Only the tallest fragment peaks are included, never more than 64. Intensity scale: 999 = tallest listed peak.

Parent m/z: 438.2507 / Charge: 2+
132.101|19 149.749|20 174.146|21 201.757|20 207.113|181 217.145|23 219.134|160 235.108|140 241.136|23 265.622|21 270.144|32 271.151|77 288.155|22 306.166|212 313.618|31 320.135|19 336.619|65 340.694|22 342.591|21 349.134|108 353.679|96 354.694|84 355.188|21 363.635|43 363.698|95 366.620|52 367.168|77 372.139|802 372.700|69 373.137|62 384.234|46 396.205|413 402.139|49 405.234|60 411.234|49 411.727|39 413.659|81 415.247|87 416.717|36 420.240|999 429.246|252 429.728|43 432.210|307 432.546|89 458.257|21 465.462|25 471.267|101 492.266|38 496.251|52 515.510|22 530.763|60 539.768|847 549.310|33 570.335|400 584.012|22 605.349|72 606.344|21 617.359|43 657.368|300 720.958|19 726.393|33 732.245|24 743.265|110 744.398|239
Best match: NRLSVSSL
Est. probability: 0.99
Other candidates: none
Mods: none
Elemental formula: C36H66N12O13
Theoretical neutral mass: 874.4872 Da
Explained intensity: 29%
Bond coverage: 6 of 7
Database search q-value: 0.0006
Protein match: E3 ubiquitin-protein ligase HECTD1 (HECTD1, Q9ULT8)
Position in protein: 1514-1521
Taxon: Homo sapiens
Order taken from the database: N1-R2
Ion assignments:
132.10 y1
219.13 y2
271.15 b2
288.16 y3-H2O
306.17 y3
363.70 b7-H2O++
372.70 b7++
384.23 b3
405.23 y4
429.25 parent-H2O++
471.27 b4
492.27 y5
570.34 b5
605.35 y6
657.37 b6
726.39 b7-H2O
744.40 b7

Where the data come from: Taxonomy: Homo sapiens. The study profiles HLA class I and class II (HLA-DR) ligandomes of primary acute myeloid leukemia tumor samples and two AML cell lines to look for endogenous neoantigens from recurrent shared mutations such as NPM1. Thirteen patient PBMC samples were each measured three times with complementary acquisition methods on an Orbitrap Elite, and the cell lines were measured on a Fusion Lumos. Experimental condition: material: peripheral blood mononuclear cells; clinical group: acute myeloid leukemia; extract: HLA-bound peptides (immunoprecipitation). Enzyme: none (no digestion step). Precursor fragmentation: CID.